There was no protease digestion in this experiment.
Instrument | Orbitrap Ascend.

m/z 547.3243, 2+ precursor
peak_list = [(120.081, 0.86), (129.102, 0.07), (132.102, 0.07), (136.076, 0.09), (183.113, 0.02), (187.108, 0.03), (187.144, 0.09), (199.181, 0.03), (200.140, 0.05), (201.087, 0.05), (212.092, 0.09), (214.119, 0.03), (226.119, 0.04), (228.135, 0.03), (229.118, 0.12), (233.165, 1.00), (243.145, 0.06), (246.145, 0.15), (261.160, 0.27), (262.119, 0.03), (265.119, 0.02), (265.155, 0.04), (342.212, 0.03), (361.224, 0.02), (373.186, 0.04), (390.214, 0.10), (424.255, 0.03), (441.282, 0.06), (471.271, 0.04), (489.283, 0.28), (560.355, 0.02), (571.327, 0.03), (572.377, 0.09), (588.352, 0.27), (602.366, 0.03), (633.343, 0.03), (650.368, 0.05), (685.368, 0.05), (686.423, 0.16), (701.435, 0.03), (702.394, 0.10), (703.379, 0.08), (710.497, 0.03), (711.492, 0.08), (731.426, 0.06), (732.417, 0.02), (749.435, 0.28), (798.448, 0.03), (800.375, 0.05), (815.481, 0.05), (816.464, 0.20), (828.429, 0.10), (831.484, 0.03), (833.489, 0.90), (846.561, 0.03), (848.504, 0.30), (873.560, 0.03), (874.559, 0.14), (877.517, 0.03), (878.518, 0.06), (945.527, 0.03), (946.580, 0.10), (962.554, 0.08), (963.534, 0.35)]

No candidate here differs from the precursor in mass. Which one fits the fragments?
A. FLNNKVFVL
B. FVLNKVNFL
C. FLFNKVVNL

Option C.

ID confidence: firm, 99%
Fragment assignments: 132.102 y1, 246.145 y2, 572.377 y5, 686.423 y6, 833.489 y7, 946.580 y8, 261.160 b2, 650.368 b5, 749.435 b6, 848.504 b7, 962.554 b8, 228.135 y2-H2O, 229.118 y2-NH3, 816.464 y7-NH3, 390.214 b3-H2O, 633.343 b5-NH3, 731.426 b6-H2O, 831.484 b7-NH3, 945.527 b8-NH3, 233.165 a2, 214.119 VN internal, 243.145 NK internal, 262.119 FN internal, 342.212 NKV internal, 441.282 NKVV internal, 489.283 FNKV internal, 120.081 immonium F